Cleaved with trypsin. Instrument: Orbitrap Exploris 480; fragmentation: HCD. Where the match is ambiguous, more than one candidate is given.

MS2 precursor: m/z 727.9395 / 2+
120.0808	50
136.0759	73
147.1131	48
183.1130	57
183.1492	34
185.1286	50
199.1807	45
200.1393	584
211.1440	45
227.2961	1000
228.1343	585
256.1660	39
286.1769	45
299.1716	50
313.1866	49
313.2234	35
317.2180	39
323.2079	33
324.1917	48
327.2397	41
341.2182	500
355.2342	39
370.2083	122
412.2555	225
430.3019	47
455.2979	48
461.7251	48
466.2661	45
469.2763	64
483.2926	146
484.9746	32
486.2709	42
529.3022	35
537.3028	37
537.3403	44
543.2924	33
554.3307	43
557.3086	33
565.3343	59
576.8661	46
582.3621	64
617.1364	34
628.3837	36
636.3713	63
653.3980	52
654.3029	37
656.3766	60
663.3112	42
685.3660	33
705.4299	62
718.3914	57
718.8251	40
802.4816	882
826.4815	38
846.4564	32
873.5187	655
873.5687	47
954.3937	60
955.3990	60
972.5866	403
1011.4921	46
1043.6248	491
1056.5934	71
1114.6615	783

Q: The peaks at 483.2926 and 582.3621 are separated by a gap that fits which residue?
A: The interval measures 99.0695 and matches valine (V), residue mass 99.0684.

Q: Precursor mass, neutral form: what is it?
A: (m/z − 1.00728) × 2 = 1453.864 Da.

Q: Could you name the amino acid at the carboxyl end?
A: It is lysine (K).

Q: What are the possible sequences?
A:
  NLIAAVAPGAFLGLK | confident, 99%

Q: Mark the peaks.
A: 147.1131 is y1 +K, 317.2180 is y3 +GL, 430.3019 is y4 +L, 705.4299 is y7 +GAF, 802.4816 is y8 +P, 873.5187 is y9 +A, 972.5866 is y10 +V, 1043.6248 is y11 +A, 1114.6615 is y12 +A, 228.1343 is b2 +NL, 341.2182 is b3 +I, 412.2555 is b4 +A, 483.2926 is b5 +A, 582.3621 is b6 +V, 653.3980 is b7 +A, 323.2079 is b3-H2O, 324.1917 is b3-NH3, 466.2661 is b5-NH3, 565.3343 is b6-NH3, 636.3713 is b7-NH3, 200.1393 is a2, 313.2234 is a3, 455.2979 is a5, 185.1286 is int. IA, 256.1660 is int. IAA, 313.1866 is int. AAVA, 355.2342 is int. IAAV, 486.2709 is int. PGAFL, 543.2924 is int. PGAFLG, 120.0808 is Imm-F

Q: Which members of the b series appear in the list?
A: b2, b3, b4, b5, b6 and b7.

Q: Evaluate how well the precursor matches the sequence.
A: Using the theoretical m/z of 727.9401, one obtains an error of -0.9 ppm.

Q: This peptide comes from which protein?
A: Insulin-like growth factor-binding protein complex acid labile subunit (IGFALS, P35858), residues 252 to 266.